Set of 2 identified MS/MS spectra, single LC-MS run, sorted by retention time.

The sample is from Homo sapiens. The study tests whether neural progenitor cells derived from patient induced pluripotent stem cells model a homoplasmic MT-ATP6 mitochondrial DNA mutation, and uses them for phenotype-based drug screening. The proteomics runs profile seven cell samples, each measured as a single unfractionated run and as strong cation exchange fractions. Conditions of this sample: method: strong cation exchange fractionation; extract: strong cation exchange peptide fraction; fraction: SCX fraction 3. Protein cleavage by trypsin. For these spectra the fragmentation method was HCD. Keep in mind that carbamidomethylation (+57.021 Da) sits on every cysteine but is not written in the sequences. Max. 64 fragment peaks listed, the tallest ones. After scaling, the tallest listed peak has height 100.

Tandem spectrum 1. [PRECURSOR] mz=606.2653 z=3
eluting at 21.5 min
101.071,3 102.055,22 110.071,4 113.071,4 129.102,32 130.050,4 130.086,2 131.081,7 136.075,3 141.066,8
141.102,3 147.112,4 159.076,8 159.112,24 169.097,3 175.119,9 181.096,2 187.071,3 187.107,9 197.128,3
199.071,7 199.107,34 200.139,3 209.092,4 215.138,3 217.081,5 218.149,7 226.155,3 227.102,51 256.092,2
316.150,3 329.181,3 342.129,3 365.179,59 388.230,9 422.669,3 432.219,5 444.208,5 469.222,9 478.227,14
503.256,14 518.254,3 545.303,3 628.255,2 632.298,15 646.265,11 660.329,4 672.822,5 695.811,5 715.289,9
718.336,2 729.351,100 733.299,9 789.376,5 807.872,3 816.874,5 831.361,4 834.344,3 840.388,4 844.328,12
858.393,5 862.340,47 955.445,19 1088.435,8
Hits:
  KAEDSDSEPEPEDNVR, probability 99%
Molecular formula: C72H113N21O34
Theoretical neutral mass: 1815.7759 Da
Precursor error: -1.0 ppm
Ion assignments: y1 175.119 | y3 388.230 | y4 503.256 | y5 632.298 | y6 729.351 | y6++ 365.179 | y7 858.393 | y8 955.445 | y8++ 478.227 | b2 200.139 | b3 329.181 | b4 444.208 | b6 646.265 | b7 733.299 | b8 862.340 | b10 1088.435 | b13++ 715.289 | y7-H2O 840.388 | y8-H2O++ 469.222 | b6-H2O 628.255 | b8-H2O 844.328 | b8-H2O++ 422.669 | a8 834.344 | internal-SE-H2O 199.071 | internal-EP-CO 199.107 | internal-EP-H2O 209.092 | internal-SE 217.081 | internal-EP 227.102 | internal-PED 342.129 | Imm-E 102.055

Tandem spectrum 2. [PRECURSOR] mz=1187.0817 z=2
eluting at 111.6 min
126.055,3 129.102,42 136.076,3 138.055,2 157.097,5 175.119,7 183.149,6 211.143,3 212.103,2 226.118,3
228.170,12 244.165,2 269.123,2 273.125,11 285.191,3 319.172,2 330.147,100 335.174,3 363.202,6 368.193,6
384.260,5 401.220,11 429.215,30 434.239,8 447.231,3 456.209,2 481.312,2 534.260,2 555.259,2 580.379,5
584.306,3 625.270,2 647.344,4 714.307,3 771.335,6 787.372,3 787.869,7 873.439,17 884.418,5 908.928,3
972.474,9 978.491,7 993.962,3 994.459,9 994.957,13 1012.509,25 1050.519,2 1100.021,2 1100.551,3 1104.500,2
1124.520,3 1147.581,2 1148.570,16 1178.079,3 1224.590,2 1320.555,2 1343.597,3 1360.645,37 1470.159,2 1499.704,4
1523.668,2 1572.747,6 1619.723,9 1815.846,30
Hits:
  [Carbamyl]-MVGVKPVGSDPDFQPELSGAGSR, probability 99%
Molecular formula: C101H161N29O35S
Theoretical neutral mass: 2372.1431 Da
Precursor error: +2.4 ppm
Ion assignments: y1 175.119 | y3 319.172 | y5 447.231 | y6 534.260 | y7 647.344 | y9 873.439 | y11 1148.570 | y13 1360.645 | y16 1619.723 | y18 1815.846 | y19++ 972.474 | y21++ 1050.519 | b22++ 1100.021 | y5-H2O 429.215 | p-H2O++ 1178.079 | internal-GVK 285.191 | internal-VGVK 384.260 | internal-PVGSD 456.209 | internal-PDFQPE 714.307